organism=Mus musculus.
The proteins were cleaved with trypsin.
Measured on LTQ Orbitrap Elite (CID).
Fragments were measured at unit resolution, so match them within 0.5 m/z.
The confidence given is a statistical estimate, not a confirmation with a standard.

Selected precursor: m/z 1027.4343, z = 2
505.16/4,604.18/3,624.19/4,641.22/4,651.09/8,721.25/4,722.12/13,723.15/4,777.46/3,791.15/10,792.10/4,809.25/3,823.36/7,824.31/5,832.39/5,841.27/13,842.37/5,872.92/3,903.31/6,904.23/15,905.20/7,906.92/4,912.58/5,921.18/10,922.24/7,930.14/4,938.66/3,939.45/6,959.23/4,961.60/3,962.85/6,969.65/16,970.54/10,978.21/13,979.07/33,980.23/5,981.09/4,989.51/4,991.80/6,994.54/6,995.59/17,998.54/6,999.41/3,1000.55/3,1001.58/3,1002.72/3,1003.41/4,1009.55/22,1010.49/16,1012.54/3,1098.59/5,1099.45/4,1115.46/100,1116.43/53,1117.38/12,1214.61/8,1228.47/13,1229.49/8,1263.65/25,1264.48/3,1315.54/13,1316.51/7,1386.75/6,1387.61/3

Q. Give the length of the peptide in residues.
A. Number of residues: 18.

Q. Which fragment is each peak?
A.
505.16  y4+
604.18  y5+
641.22  b6-H3PO4+
651.09  b5-NH3+
721.25  b6-H2O+
722.12  b6-NH3+
723.15  b6-NH3+ M+1
809.25  b7-NH3+
832.39  y7+
841.27  b8-H3PO4+
842.37  b8-H3PO4+ M+1
921.18  b8-H2O+
939.45  b8+
978.21  prec-H3PO4++
995.59  b10-H3PO4+
1115.46  y10+
1116.43  y10+ M+1
1228.47  y11+
1229.49  y11+ M+1
1315.54  y12+
1316.51  y12+ M+1
1386.75  y13+
1387.61  y13+ M+1

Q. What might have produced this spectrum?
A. QNS[Phospho]EEASLPGEDIVEDNK
Estimated confidence: 99%